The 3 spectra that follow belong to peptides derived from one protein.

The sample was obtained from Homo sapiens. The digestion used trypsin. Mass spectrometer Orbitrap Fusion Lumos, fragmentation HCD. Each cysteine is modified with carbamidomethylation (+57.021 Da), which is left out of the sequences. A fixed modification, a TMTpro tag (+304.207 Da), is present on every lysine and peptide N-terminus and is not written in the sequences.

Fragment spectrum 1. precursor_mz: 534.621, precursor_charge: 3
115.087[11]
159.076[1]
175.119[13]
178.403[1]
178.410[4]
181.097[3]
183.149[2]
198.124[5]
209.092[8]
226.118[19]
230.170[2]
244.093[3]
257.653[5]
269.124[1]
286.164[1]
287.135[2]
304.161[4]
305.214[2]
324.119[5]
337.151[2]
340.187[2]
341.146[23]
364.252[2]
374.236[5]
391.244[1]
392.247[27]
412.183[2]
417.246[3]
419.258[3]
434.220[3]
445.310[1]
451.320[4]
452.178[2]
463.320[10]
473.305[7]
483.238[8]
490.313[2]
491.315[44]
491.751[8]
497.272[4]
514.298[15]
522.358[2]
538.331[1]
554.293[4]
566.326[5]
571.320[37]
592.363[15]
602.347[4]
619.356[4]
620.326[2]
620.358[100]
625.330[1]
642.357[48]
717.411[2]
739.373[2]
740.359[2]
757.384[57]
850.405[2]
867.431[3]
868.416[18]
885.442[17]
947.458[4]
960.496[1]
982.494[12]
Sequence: SVEPQDAGPLER (very strong, 99%)
Fragment assignments:
115.087[11] n/a
159.076[1] n/a
175.119[13] y1
178.403[1] n/a
178.410[4] n/a
181.097[3] n/a
183.149[2] n/a
198.124[5] int(PQ-CO)
209.092[8] n/a
226.118[19] int(PQ)
230.170[2] n/a
244.093[3] int(QD)
257.653[5] y4++
269.124[1] n/a
286.164[1] y5++
287.135[2] y2-NH3
304.161[4] y2
305.214[2] cleaved tag
324.119[5] n/a
337.151[2] n/a
340.187[2] int(PLE)
341.146[23] int(PQD)
364.252[2] a1
374.236[5] n/a
391.244[1] n/a
392.247[27] b1
412.183[2] int(PQDA)
417.246[3] y3
419.258[3] n/a
434.220[3] y8-H2O++
445.310[1] n/a
451.320[4] n/a
452.178[2] n/a
463.320[10] a2
473.305[7] b2-H2O
483.238[8] y9-NH3++
490.313[2] n/a
491.315[44] b2
491.751[8] y9++
497.272[4] y4-NH3
514.298[15] y4
522.358[2] n/a
538.331[1] n/a
554.293[4] y5-NH3
566.326[5] n/a
571.320[37] y5
592.363[15] a3
602.347[4] b3-H2O
619.356[4] n/a
620.326[2] n/a
620.358[100] b3
625.330[1] y6-NH3
642.357[48] y6
717.411[2] b4
739.373[2] y7-H2O
740.359[2] y7-NH3
757.384[57] y7
850.405[2] n/a
867.431[3] y8-H2O
868.416[18] y8-NH3
885.442[17] y8
947.458[4] n/a
960.496[1] b6
982.494[12] y9

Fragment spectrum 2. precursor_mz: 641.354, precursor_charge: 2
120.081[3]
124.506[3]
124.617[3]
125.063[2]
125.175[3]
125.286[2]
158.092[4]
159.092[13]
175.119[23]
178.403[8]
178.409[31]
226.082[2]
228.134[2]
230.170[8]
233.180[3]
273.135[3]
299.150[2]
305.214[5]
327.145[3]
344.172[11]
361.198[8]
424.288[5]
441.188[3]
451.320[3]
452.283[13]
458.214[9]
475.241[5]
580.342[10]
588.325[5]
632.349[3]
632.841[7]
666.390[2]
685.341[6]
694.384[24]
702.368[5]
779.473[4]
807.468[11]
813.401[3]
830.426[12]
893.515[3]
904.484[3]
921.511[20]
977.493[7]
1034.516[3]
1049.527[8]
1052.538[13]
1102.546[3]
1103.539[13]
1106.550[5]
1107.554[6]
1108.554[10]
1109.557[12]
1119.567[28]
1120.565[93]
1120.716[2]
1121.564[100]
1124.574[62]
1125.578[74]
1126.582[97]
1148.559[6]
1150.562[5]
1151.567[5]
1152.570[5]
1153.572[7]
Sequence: FQNLNWR (very strong, 99%)
Fragment assignments:
120.081[3] imm F
124.506[3] n/a
124.617[3] n/a
125.063[2] n/a
125.175[3] n/a
125.286[2] n/a
158.092[4] y1-NH3
159.092[13] imm W
175.119[23] y1
178.403[8] n/a
178.409[31] n/a
226.082[2] n/a
228.134[2] n/a
230.170[8] n/a
233.180[3] n/a
273.135[3] n/a
299.150[2] n/a
305.214[5] cleaved tag
327.145[3] n/a
344.172[11] y2-NH3
361.198[8] y2
424.288[5] a1
441.188[3] n/a
451.320[3] n/a
452.283[13] b1
458.214[9] y3-NH3
475.241[5] y3
580.342[10] b2
588.325[5] y4
632.349[3] prec-H2O++
632.841[7] prec-NH3++
666.390[2] a3
685.341[6] y5-NH3
694.384[24] b3
702.368[5] y5
779.473[4] a4
807.468[11] b4
813.401[3] y6-NH3
830.426[12] y6
893.515[3] a5
904.484[3] b5-NH3
921.511[20] b5
977.493[7] n/a
1034.516[3] n/a
1049.527[8] n/a
1052.538[13] n/a
1102.546[3] n/a
1103.539[13] n/a
1106.550[5] n/a
1107.554[6] n/a
1108.554[10] n/a
1109.557[12] n/a
1119.567[28] n/a
1120.565[93] n/a
1120.716[2] n/a
1121.564[100] n/a
1124.574[62] n/a
1125.578[74] n/a
1126.582[97] n/a
1148.559[6] n/a
1150.562[5] n/a
1151.567[5] n/a
1152.570[5] n/a
1153.572[7] n/a

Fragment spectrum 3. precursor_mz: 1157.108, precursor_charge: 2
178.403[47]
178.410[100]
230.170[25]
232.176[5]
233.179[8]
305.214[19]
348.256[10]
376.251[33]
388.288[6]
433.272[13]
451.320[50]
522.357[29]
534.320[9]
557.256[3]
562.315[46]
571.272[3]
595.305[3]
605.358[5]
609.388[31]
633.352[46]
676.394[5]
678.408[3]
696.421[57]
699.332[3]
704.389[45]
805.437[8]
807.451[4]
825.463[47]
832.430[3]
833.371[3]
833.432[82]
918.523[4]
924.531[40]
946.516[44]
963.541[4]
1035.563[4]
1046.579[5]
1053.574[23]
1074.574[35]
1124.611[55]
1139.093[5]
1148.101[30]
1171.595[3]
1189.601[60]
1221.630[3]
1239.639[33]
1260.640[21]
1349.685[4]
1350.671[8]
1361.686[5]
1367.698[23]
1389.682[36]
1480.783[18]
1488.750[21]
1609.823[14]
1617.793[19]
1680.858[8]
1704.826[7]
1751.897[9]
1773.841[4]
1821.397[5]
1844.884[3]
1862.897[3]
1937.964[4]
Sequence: AGEAAELQDAEVESSAK (very strong, 99%)
Fragment assignments:
178.403[47] n/a
178.410[100] n/a
230.170[25] n/a
232.176[5] n/a
233.179[8] n/a
305.214[19] cleaved tag
348.256[10] a1
376.251[33] b1
388.288[6] n/a
433.272[13] b2
451.320[50] y1
522.357[29] y2
534.320[9] a3
557.256[3] n/a
562.315[46] b3
571.272[3] n/a
595.305[3] n/a
605.358[5] a4
609.388[31] y3
633.352[46] b4
676.394[5] a5
678.408[3] y4-H2O
696.421[57] y4
699.332[3] n/a
704.389[45] b5
805.437[8] a6
807.451[4] y5-H2O
825.463[47] y5
832.430[3] n/a
833.371[3] n/a
833.432[82] b6
918.523[4] a7
924.531[40] y6
946.516[44] b7
963.541[4] n/a
1035.563[4] y7-H2O
1046.579[5] a8
1053.574[23] y7
1074.574[35] b8
1124.611[55] y8
1139.093[5] n/a
1148.101[30] prec-H2O++
1171.595[3] b9-H2O
1189.601[60] b9
1221.630[3] y9-H2O
1239.639[33] y9
1260.640[21] b10
1349.685[4] y10-H2O
1350.671[8] y10-NH3
1361.686[5] a11
1367.698[23] y10
1389.682[36] b11
1480.783[18] y11
1488.750[21] b12
1609.823[14] y12
1617.793[19] b13
1680.858[8] y13
1704.826[7] b14
1751.897[9] y14
1773.841[4] b15-H2O
1821.397[5] n/a
1844.884[3] b16-H2O
1862.897[3] b16
1937.964[4] y16

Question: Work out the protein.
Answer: Opioid growth factor receptor (OGFR, Q9NZT2).

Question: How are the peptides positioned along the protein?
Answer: FQNLNWR (200-206), SVEPQDAGPLER (349-360), AGEAAELQDAEVESSAK (657-673).

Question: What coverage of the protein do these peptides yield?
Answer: Coverage by residue: 36 of 677 (5%).